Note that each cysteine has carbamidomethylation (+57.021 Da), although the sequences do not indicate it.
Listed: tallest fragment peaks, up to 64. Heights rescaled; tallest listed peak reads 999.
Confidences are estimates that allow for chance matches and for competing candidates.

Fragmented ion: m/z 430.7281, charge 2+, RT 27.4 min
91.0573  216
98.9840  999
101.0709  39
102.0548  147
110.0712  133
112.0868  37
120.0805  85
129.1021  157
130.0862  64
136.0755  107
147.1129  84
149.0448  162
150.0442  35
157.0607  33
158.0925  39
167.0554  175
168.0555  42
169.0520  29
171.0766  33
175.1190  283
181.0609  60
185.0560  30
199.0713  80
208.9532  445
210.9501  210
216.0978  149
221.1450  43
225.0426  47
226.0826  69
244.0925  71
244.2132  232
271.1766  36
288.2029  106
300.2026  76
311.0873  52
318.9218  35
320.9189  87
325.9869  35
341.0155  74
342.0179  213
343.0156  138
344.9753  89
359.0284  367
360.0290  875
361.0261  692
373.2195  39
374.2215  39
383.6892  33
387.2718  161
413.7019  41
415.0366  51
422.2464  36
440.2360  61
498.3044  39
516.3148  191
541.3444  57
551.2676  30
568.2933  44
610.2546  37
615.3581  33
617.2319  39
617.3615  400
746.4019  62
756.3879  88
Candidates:
  NETEVIR	0.99
Modifications: none
Chemical formula: C35H61N11O14
Calculated monoisotopic mass: 859.4399 Da
Precursor error: +2.0 ppm
Backbone bonds with an ion: 6 of 6
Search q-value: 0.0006
Observed mass: 859.442 Da
Stretches of unproven order: none
Ion assignments: 102.0548 -> immonium E; 112.0868 -> immonium R-NH3; 158.0925 -> y1-NH3+; 175.1190 -> y1+; 216.0978 -> a2+; 226.0826 -> b2-H2O+; 244.0925 -> b2+; 271.1766 -> y2-NH3+; 288.2029 -> y2+; 387.2718 -> y3+; 498.3044 -> y4-H2O+; 516.3148 -> y4+; 617.3615 -> y5+; 746.4019 -> y6+

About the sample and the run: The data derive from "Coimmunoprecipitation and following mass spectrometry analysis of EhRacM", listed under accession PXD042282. Material from Entamoeba histolytica HM-1:IMSS was analysed. Digestion of the proteins employed trypsin. Source instrument: Orbitrap Fusion Lumos.